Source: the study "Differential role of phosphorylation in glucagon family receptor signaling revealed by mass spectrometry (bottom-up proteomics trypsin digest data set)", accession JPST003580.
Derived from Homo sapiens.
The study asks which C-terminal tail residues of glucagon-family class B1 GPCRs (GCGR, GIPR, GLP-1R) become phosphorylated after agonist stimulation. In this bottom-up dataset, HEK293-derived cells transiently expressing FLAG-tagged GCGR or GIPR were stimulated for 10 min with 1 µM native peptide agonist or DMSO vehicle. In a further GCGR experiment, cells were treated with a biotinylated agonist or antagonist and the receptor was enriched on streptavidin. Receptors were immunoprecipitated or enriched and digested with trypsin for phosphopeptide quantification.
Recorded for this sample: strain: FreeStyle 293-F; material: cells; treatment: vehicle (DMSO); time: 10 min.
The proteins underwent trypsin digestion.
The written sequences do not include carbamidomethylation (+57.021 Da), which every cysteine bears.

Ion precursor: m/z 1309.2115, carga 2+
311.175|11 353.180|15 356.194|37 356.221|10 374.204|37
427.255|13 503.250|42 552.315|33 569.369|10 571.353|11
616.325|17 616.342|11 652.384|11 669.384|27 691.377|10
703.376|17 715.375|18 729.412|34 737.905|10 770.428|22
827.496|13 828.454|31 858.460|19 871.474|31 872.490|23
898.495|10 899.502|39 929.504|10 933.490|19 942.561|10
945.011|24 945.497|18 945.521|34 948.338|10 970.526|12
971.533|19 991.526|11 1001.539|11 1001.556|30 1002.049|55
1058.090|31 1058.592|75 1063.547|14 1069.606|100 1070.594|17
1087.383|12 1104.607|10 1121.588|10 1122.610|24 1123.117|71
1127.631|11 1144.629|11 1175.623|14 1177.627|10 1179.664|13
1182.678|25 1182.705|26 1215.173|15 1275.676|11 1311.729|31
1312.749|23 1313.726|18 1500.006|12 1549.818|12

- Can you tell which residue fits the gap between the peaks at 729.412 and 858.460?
  Measured gap 129.048 versus residue mass 129.043: a match to glutamate (E).

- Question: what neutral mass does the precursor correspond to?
  Neutral mass: 2616.408 Da; formula: (m/z − 1.00728) × 2.

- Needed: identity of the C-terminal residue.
  Residue: asparagine (N).

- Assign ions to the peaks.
  374.204: y4
503.250: y5
616.325: y6
729.412: y7
858.460: y8
929.504: y9
356.194: b5
552.315: b7
715.375: b8
828.454: b9
899.502: b10
970.526: b11
1069.606: b12
1182.678: b13
1311.729: b14
356.221: internal-EIL
427.255: internal-AEIL

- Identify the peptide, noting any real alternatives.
  * VGAGAPVYLAAVLEYLTAEILELAGN	very strong